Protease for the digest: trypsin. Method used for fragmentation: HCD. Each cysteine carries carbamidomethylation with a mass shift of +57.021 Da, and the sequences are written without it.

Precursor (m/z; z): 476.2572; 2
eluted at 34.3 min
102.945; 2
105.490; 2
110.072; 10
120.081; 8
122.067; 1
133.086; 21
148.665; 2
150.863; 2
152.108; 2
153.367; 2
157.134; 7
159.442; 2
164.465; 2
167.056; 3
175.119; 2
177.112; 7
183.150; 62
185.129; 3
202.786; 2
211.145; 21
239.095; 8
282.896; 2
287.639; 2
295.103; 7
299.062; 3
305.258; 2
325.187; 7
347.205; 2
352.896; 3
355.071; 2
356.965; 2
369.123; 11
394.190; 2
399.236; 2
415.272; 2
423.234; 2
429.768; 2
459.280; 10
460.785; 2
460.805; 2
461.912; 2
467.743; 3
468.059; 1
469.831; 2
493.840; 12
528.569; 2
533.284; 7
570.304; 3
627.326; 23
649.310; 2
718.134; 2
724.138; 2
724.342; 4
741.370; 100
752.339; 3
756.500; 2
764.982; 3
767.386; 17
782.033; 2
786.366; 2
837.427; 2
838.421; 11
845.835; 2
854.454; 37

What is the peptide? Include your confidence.
PLNGFFTR
How sure: 99%
Lower-ranked matches: n/a

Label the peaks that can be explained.
mz,ion
175.119,y1 +R
423.234,y3 +FT
570.304,y4 +F
627.326,y5 +G
741.370,y6 +N
854.454,y7 +L
211.145,b2 +PL
325.187,b3 +N
724.342,y6-NH3
837.427,y7-NH3
183.150,a2
467.743,parent-NH3++
120.081,Imm-F

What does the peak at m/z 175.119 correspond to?
m/z 175.119 = y1; the last residue (R), charge 1+.